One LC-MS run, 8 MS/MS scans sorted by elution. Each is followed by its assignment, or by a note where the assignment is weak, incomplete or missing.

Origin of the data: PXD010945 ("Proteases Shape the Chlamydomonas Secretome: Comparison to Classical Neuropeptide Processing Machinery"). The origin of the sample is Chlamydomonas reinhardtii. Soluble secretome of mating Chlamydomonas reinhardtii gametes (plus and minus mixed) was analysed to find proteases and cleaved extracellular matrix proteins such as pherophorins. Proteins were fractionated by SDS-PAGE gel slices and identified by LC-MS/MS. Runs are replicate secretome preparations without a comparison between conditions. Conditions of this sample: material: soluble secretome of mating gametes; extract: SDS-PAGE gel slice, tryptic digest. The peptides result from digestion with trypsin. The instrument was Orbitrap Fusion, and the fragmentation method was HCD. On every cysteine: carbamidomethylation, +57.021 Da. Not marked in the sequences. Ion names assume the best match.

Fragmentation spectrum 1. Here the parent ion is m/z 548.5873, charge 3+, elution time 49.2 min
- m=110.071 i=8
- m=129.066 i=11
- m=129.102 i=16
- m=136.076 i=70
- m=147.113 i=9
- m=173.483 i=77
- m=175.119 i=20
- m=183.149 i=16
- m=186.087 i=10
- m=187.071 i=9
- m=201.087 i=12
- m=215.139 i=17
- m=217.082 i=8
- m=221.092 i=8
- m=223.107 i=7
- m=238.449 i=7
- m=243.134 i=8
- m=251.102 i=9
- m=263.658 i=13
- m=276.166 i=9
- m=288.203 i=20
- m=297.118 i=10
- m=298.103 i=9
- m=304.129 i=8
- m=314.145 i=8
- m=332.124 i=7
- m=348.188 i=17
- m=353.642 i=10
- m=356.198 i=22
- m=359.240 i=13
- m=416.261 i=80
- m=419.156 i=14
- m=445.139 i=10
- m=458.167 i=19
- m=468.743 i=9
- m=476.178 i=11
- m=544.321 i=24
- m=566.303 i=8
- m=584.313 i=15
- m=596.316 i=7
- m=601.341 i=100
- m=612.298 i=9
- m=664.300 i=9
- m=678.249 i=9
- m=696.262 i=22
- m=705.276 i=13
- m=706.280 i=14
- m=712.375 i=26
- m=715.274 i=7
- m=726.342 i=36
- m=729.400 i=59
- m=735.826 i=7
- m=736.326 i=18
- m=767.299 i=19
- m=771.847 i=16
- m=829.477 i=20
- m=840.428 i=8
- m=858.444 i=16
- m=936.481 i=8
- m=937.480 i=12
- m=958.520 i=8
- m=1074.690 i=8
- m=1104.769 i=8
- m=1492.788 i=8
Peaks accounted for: 175.119 = y1 +R; 288.203 = y2 +L; 359.240 = y3 +A; 416.261 = y4 +G; 544.321 = y5 +Q; 601.341 = y6 +G; 729.400 = y7 +Q; 858.444 = y8 +E; 187.071 = b2 +EG; 584.313 = y6-NH3; 712.375 = y7-NH3; 840.428 = y8-H2O; 332.124 = b3-H2O; 419.156 = b4-H2O; 476.178 = b5-H2O; 696.262 = b7-H2O; 767.299 = b8-H2O; 129.066 = int GA; 186.087 = int QG; 201.087 = int AE; 221.092 = int GY; 223.107 = int YS-CO; 251.102 = int YS; 314.145 = int QGQ; 136.076 = imm. Y
Best candidate: EGYSGYGAEQGQGALR at M+1
Confidence in the match: 0.99

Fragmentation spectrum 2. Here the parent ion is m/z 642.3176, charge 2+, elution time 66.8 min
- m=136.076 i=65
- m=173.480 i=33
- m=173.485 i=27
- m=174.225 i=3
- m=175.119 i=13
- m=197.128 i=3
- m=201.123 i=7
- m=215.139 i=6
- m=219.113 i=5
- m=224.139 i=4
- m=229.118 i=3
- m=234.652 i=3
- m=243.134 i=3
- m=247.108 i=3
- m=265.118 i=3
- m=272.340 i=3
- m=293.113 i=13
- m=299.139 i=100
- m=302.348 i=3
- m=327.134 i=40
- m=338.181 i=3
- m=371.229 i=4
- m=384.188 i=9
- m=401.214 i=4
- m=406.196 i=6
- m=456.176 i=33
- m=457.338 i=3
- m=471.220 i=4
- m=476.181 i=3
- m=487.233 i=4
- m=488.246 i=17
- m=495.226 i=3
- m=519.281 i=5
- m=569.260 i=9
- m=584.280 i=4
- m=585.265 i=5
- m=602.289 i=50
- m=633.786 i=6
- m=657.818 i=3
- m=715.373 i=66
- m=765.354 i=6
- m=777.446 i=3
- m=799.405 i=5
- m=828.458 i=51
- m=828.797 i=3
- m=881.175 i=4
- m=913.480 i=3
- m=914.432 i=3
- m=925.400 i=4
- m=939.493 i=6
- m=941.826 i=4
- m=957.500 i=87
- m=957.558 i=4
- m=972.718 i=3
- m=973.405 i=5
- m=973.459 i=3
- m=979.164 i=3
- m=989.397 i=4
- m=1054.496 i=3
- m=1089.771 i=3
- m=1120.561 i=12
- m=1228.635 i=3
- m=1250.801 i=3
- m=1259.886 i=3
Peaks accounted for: 175.119 = y1 +R; 401.214 = y3 +PE; 488.246 = y4 +S; 602.289 = y5 +N; 715.373 = y6 +L; 828.458 = y7 +I; 957.500 = y8 +E; 1120.561 = y9 +Y; 327.134 = b2 +YY; 456.176 = b3 +E; 569.260 = b4 +I; 384.188 = y3-NH3; 471.220 = y4-NH3; 584.280 = y5-H2O; 585.265 = y5-NH3; 939.493 = y8-H2O; 299.139 = a2; 215.139 = int EI-CO; 243.134 = int EI; 265.118 = int YE-CO; 293.113 = int YE; 406.196 = int YEI; 519.281 = int YEIL; 136.076 = imm. Y
Best candidate: YYEILNSPER
Confidence in the match: 0.99

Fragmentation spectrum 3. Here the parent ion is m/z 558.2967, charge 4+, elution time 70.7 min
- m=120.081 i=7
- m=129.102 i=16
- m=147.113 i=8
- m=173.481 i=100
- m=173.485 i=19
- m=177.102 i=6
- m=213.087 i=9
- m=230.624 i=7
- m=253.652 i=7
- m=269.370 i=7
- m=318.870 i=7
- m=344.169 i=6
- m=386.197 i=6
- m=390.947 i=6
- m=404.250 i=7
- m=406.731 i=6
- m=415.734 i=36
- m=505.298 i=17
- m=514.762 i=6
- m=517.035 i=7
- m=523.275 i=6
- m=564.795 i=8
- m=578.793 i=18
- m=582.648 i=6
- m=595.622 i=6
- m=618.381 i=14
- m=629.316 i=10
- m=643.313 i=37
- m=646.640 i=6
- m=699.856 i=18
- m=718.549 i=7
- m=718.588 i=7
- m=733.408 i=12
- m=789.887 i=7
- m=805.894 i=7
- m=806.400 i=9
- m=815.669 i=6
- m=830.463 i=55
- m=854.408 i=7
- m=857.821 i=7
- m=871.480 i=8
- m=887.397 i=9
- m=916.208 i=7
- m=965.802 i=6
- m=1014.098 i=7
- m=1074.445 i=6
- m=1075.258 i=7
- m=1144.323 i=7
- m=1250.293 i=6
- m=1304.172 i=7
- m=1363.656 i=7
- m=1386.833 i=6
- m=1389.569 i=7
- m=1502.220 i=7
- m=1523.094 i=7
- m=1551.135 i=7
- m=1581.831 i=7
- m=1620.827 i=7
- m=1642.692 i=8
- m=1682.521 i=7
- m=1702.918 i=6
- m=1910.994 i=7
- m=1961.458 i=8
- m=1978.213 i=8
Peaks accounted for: 147.113 = y1 +K; 404.250 = y4 +GSI; 505.298 = y5 +T; 618.381 = y6 +L; 733.408 = y7 +D; 830.463 = y8 +P; 415.734 = y8^2; 514.762 = b10^2; 578.793 = b11^2 +Q; 386.197 = b11^3; 643.313 = b12^2 +E; 699.856 = b13^2 +L; 805.894 = b15^2 +PD; 129.102 = y1-H2O; 406.731 = y8-H2O^2; 806.400 = b15^2 M+1
Best candidate: KVSASVATHM(+15.99)QELPDLTGSIK at M+2
Confidence in the match: 0.90

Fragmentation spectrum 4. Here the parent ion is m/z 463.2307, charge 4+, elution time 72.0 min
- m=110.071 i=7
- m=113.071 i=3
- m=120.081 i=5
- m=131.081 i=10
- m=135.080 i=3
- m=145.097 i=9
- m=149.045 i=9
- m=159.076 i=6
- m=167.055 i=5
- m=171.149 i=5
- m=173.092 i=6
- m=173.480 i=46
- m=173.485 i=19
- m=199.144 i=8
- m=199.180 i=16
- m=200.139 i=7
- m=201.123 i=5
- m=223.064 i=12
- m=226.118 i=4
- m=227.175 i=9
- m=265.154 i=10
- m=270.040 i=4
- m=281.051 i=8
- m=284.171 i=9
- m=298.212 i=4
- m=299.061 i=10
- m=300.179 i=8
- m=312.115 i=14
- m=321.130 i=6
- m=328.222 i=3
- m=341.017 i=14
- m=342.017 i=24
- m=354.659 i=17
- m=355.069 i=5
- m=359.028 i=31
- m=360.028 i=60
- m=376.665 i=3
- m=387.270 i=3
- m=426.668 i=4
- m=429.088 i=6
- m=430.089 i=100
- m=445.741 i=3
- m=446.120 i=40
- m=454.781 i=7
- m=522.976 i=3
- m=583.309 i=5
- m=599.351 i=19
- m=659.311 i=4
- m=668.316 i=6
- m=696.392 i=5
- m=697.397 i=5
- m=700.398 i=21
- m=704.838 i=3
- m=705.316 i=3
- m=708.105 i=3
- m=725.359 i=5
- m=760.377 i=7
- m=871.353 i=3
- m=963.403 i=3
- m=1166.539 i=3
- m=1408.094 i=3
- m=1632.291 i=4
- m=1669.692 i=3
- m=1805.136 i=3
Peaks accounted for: 284.171 = y2 +HK; 668.316 = y11^2; 760.377 = y13^2 +AL; 159.076 = b2 +AS; 659.311 = y11-H2O^2; 131.081 = a2; 110.071 = imm. H; 120.081 = imm. F
Best candidate: ASATALEAFHHMALDHK
Confidence in the match: 0.45

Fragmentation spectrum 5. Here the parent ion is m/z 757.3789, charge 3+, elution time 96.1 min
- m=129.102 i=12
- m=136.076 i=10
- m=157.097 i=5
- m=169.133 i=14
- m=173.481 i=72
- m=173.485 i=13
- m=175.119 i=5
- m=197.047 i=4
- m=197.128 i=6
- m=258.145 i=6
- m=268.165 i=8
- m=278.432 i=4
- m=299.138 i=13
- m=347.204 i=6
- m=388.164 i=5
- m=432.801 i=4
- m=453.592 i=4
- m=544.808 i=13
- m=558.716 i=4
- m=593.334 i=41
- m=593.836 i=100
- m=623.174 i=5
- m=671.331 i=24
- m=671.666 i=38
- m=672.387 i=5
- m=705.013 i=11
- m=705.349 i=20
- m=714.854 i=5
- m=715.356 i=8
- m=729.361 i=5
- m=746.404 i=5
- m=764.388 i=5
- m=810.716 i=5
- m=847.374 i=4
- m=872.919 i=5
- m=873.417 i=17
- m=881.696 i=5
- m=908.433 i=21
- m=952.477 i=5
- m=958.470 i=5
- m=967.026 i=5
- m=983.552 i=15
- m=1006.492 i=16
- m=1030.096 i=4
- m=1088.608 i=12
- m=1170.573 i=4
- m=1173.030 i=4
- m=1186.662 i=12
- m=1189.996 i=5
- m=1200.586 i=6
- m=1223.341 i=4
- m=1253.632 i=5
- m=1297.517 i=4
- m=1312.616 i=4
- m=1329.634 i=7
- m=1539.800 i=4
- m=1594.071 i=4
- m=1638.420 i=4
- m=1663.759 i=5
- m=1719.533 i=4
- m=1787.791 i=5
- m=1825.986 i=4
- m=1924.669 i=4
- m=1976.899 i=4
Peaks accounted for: 175.119 = y1 +R; 347.204 = y3 +AT; 952.477 = y9; 1200.586 = y11 +FT; 1329.634 = y12 +E; 714.854 = y13^2 +V; 764.388 = y14^2 +V; 872.919 = y16^2 +GC; 908.433 = y17^2 +A; 1006.492 = y19^2 +PV; 671.331 = y19^3; 705.013 = y20^3 +T; 157.097 = b2 +GV; 258.145 = b3 +T; 1312.616 = y12-NH3; 129.102 = a2; 671.666 = y19^3 M+1; 705.349 = y20^3 M+1; 715.356 = y13^2 M+1; 873.417 = y16^2 M+1
Best candidate: GVTPVAGCVVEFTGGPHAWATR at M+1
Confidence in the match: 0.99

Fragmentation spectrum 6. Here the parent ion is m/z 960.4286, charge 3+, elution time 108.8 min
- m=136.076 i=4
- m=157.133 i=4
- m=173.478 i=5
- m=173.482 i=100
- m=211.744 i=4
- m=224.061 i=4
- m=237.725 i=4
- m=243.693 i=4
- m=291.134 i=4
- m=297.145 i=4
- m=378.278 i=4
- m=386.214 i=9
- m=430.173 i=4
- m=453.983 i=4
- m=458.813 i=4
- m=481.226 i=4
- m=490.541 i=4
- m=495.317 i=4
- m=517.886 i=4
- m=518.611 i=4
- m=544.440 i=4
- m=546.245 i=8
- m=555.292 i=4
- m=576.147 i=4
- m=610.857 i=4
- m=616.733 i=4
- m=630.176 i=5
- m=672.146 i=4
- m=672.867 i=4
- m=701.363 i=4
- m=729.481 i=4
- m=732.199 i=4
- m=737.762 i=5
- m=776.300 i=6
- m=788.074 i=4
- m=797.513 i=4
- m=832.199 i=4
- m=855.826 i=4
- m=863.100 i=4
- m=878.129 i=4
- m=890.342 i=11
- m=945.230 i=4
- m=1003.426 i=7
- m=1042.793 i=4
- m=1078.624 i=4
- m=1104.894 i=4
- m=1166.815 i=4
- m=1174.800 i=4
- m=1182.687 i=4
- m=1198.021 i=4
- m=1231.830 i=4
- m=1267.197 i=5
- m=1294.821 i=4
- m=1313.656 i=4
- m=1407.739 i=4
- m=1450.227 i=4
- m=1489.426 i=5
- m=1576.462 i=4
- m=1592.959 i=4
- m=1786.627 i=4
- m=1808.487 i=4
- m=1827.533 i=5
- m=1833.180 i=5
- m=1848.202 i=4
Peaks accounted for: 386.214 = y3 +PNR; 546.245 = y4 +C; 776.300 = y6 +DD; 890.342 = y7 +N; 1003.426 = y8 +L; 157.133 = a2; 136.076 = imm. Y
Best candidate: AIFTTYGWEEGTQYDLLNDDCPNR at M+1
Confidence in the match: 0.60

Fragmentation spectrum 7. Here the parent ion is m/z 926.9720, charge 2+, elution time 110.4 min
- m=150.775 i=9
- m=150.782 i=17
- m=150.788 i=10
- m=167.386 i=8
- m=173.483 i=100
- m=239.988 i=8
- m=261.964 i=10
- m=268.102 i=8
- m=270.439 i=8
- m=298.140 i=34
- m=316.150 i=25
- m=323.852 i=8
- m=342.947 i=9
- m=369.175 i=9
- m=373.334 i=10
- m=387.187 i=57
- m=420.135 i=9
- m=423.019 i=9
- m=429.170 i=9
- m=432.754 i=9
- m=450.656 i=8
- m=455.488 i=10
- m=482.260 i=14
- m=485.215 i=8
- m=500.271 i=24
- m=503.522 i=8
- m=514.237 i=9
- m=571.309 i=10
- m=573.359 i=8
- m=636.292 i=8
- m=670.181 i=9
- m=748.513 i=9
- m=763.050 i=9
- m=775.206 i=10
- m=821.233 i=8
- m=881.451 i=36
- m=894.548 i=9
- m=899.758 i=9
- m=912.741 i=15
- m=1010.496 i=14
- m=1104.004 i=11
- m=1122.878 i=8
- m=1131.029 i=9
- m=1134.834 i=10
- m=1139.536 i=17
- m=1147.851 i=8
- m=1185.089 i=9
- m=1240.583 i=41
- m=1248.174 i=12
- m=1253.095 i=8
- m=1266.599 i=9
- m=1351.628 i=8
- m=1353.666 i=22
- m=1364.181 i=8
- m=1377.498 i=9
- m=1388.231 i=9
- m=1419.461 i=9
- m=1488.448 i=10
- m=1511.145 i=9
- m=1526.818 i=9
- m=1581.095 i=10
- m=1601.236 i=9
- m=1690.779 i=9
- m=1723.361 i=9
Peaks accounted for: 881.451 = y7; 1010.496 = y8 +E; 1139.536 = y9 +E; 1240.583 = y10 +T; 1353.666 = y11 +I; 316.150 = b3 +DSL; 387.187 = b4 +A; 500.271 = b5 +I; 298.140 = b3-H2O; 369.175 = b4-H2O; 482.260 = b5-H2O
Best candidate: DSLAIITEEPFVAYER
Confidence in the match: 0.90

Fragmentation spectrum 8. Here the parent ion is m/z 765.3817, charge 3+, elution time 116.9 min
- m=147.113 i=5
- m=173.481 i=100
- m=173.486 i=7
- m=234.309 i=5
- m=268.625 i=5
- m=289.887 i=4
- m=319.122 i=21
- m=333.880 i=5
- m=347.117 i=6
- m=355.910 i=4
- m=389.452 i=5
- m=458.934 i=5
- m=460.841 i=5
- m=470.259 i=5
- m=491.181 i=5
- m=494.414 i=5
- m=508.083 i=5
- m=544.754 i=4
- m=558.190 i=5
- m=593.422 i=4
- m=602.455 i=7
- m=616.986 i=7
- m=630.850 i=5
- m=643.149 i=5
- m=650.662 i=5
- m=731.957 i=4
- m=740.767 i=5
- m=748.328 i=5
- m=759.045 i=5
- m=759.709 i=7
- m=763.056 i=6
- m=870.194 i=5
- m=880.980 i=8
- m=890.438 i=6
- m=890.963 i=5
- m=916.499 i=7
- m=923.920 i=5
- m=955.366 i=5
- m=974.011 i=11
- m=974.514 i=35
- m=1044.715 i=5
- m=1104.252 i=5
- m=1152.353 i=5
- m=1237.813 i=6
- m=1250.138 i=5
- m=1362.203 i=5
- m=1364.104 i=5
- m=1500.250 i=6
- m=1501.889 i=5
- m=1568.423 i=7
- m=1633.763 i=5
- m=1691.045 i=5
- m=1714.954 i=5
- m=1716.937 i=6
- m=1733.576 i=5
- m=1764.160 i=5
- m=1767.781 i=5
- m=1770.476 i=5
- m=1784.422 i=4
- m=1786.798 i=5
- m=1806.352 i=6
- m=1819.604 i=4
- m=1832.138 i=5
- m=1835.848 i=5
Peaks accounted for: 147.113 = y1 +K; 880.980 = y16^2; 916.499 = y17^2 +A; 974.011 = y18^2 +D; 347.117 = b2 +CW; 319.122 = a2; 759.045 = prec-H2O^3; 974.514 = y18^2 M+1
Best candidate: CWDASSEARPSFVQILDALK at M+1
Confidence in the match: 0.60